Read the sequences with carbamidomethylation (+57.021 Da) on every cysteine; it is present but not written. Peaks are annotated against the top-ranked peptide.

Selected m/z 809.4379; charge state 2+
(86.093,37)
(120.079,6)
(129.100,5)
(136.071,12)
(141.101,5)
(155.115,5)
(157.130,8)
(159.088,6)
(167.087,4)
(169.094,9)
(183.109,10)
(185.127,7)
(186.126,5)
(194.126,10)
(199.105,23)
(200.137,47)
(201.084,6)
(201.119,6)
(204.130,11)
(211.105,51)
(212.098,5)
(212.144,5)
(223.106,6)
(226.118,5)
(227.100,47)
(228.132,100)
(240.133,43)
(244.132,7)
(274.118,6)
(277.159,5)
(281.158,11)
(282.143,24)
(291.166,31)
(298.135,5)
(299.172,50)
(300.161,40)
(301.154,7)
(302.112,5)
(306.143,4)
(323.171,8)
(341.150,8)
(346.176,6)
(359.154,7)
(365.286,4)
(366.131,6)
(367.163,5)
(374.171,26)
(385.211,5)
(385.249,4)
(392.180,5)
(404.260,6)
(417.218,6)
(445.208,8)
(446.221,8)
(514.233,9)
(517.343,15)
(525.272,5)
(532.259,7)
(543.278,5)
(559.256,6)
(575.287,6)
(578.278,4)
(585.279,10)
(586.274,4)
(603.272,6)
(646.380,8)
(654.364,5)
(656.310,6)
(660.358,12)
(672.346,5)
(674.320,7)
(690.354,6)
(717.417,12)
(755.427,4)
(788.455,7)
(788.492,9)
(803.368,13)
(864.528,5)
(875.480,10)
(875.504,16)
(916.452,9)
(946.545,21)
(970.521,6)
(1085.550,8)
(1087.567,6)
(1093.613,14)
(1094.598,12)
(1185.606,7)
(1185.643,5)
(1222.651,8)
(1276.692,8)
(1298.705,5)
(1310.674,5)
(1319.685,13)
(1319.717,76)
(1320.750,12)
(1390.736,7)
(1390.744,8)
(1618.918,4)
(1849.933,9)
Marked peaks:
- imm(F), 120.08
- y1-H2O, 129.10
- y2-H2O, 186.13
- a2, 200.14
- y2, 204.13
- b2-NH3, 211.11
- b2, 228.13
- b3-H2O, 281.16
- b3-NH3, 282.14
- y3, 291.17
- b3, 299.17
- int(ASAA), 301.15
- int(FAS), 306.14
- int(SAAE), 359.15
- int(PEF), 374.17
- int(AAEI), 385.21
- y4, 404.26
- int(APEF), 445.21
- y5, 517.34
- b5, 525.27
- y6, 646.38
- y13²⁺, 660.36
- b6, 672.35
- y7, 717.42
- y8, 788.46
- y9, 875.48
- y10, 946.55
- y11, 1093.61
- y11 iso1, 1094.60
- y12, 1222.65
- b13-NH3, 1310.67
- y13, 1319.69
- y14, 1390.74
Possible sequences:
1. NLAPEFASAAEIISGK - 0.99
PTMs: none
Chemical formula: C72H116N18O24
Calculated monoisotopic mass: 1616.8410 Da
Mass error: +12.5 ppm
Bonds covered: 13 of 15
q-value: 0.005
Protein: Protein disulfide-isomerase (PDIA3_1, A0A6A5D1X8)
Position in protein: 51-66
Taxon: Schistosoma haematobium
Neutral mass: 1616.861 Da
Order not fixed by the main ion series: N1-L2, G15-K16

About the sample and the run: The sample material stems from Schistosoma haematobium. Recorded for this sample: run type: fraction series; strain: Egyptian strain; extract: OFFGEL fraction, trypsin digest; fraction: 4. Protein digestion was performed with trypsin. The instrument used was TripleTOF 5600.